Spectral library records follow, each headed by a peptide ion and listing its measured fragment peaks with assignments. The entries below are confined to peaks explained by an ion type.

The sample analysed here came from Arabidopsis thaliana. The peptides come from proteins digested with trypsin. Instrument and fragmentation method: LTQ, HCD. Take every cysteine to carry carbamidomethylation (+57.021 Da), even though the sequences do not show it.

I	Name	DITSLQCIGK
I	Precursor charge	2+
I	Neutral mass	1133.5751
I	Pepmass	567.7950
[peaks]
101.0711 | 3 [immonium Q]; 129.1019 | 17 [y1-H2O]; 130.0859 | 9 [y1-NH3]; 147.1123 | 16 [y1]; 186.1215 | 5 [y2-H2O];
201.1227 | 100 [a2]; 204.1336 | 14 [y2]; 229.1173 | 23 [b2]; 312.1519 | 3 [b3-H2O]; 317.2175 | 5 [y3];
329.1809 | 3 [int. SLQ]; 330.1638 | 4 [b3]; 399.1841 | 4 [b4-H2O]; 402.1795 | 3 [int. LQC]; 477.2479 | 10 [y4];
588.2816 | 5 [y5-NH3]; 605.3069 | 8 [y5]; 718.3889 | 10 [y6]; 805.4205 | 14 [y7]; 906.4687 | 25 [y8]
//
ID confidence: very high